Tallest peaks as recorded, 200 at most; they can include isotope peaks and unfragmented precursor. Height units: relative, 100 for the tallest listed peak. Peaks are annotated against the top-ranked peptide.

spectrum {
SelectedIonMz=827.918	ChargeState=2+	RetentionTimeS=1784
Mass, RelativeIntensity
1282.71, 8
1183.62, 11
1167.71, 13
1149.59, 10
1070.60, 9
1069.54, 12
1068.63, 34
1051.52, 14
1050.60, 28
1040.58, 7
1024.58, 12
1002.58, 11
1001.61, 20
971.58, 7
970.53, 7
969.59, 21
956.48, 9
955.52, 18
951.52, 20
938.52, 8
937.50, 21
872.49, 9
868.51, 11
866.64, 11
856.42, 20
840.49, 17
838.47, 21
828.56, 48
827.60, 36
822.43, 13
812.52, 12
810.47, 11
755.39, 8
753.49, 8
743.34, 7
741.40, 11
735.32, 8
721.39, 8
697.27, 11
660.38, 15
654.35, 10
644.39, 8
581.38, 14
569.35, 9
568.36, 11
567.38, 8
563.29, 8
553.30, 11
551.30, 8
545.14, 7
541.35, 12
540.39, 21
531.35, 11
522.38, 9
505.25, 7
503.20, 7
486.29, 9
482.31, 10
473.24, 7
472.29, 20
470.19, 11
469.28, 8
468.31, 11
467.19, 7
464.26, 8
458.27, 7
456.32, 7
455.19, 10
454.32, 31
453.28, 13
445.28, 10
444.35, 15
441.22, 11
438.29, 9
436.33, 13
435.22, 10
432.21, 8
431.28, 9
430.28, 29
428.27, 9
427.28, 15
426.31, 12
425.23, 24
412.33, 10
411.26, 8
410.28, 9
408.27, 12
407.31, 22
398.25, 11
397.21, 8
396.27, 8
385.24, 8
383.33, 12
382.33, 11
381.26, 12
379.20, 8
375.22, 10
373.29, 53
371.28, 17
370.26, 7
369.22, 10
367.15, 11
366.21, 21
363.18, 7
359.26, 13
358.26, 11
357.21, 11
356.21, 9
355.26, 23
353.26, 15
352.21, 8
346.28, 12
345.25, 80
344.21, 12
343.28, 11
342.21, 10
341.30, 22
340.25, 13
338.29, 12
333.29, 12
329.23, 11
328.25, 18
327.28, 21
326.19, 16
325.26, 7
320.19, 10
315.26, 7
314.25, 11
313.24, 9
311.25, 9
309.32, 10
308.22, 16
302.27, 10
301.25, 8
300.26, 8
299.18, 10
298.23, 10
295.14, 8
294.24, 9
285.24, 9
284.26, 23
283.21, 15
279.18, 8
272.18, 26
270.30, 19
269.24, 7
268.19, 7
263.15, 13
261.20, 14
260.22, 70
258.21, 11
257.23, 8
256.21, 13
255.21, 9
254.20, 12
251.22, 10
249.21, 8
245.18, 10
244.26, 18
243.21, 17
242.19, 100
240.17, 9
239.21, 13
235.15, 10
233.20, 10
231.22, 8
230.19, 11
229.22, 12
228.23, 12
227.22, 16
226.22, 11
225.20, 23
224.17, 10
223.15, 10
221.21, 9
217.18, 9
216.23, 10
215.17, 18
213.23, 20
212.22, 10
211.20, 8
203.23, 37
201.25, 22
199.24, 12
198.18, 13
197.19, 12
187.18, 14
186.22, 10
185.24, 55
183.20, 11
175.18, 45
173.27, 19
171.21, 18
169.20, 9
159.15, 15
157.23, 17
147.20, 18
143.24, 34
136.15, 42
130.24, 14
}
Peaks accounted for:
215.17	y2 +VP
453.28	y4 +HT
540.39	y5 +S
868.51	y9
955.52	y10 +S
1183.62	y12 +LD
1282.71	y13 +V
203.23	b2 +TT
260.22	b3 +G
373.29	b4 +I
472.29	b5 +V
185.24	b2-18
242.19	b3-18
355.26	b4-18
454.32	b5-18
567.38	b6-18
175.18	a2
345.25	a4
444.35	a5
455.19	b5-18 M+1
473.24	b5 M+1
956.48	y10 M+1
Likeliest peptide: TTGIVLDSGDGVSHTVP
Confidence: very high, 99%
PTMs: none
Elemental formula: C70H115N19O27
Calculated mass: 1653.8210 Da
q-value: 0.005
Measured neutral mass: 1653.821 Da
Cleavage: one end was not made by the enzyme

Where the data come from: Sample organism: Apis mellifera. Sample conditions: material: hemocytes; extract: cell-surface tryptic shaving peptides. The proteins were cleaved with trypsin. Mass spectrometer Orbitrap Exploris 240, fragmentation HCD. MS2 resolution: low (0.5 m/z tolerance).